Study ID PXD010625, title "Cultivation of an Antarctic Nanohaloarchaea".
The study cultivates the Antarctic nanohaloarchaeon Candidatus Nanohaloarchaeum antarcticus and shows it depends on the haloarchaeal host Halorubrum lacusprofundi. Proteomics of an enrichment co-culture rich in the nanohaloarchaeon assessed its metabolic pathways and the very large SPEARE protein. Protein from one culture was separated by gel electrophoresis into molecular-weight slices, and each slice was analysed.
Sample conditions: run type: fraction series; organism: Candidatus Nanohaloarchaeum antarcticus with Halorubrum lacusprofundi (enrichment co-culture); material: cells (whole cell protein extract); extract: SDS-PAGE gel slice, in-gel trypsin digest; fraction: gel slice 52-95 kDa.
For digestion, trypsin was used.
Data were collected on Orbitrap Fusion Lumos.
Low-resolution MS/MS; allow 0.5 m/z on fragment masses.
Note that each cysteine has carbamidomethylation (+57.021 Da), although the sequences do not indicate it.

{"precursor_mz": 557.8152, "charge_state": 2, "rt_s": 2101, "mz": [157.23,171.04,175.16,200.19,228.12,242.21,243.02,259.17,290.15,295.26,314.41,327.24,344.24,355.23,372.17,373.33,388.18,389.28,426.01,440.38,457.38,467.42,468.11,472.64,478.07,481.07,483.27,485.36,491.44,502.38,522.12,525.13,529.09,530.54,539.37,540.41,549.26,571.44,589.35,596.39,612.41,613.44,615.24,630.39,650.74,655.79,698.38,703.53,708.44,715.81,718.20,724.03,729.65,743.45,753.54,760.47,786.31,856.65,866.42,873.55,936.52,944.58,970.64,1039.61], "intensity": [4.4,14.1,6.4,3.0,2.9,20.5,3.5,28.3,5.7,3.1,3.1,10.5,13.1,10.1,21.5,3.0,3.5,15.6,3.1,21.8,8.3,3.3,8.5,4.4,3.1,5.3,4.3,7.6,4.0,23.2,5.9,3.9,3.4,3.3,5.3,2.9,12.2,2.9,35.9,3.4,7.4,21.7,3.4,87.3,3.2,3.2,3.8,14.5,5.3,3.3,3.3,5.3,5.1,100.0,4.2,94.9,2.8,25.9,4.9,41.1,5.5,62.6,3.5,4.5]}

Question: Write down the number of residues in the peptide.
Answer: 10 residues.

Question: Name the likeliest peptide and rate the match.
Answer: SGNLLQLVDR
Estimated confidence: very high
Other contenders: -

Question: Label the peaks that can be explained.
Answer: 157.23 y1-H2O; 175.16 y1; 242.21 b3-NH3; 259.17 b3; 290.15 y2; 344.24 a4; 355.23 b4-NH3; 372.17 b4; 373.33 b4 iso1; 389.28 y3; 457.38 a5; 467.42 b5-H2O; 502.38 y4; 596.39 b6-NH3; 612.41 y5-H2O; 613.44 b6; 630.39 y5; 708.44 b7-H2O; 743.45 y6; 856.65 y7; 970.64 y8

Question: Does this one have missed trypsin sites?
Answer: Missed cleavages: none.

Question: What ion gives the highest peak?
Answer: At m/z 743.45: y6, corresponding to the last 6 residues (LQLVDR), charge 1+.